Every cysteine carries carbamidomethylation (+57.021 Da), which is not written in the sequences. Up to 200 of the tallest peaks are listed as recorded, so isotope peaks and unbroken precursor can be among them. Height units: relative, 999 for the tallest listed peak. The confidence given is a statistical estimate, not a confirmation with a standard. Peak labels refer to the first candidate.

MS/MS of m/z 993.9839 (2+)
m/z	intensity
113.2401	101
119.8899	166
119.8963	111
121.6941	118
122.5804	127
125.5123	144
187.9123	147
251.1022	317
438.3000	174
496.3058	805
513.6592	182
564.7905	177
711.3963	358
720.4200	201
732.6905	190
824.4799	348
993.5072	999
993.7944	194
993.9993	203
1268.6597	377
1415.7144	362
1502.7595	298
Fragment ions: 496.3058 is y4, 711.3963 is y6, 824.4799 is y7, 1268.6597 is y11, 1415.7144 is y12, 1502.7595 is y13, 251.1022 is b2
Ranked matches: {"SYFSSFTDDIISQPMLK[+8.0142]": 0.90}
Modified residues: a heavy SILAC label on K17 | Chemical formula: C84[13C]6H135N17[15N]2O29S | Monoisotopic mass: 1985.9536 Da | Precursor mass error: -0.2 ppm | Bonds covered: 7 of 16 | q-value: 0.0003 | Protein match: Mitochondrial import receptor subunit TOM70 (TOMM70, O94826) | Location: 259-275 | Residues the ladder does not order: S1-Y2, F3-S4, T7-I10, S12-Q13, P14-K17

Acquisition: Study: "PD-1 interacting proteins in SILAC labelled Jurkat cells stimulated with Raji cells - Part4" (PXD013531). Source species: Homo sapiens. Protease: trypsin. Spectra were acquired on Orbitrap Fusion Lumos. Fragments with a clear isotope pattern were recalculated as singly charged ions.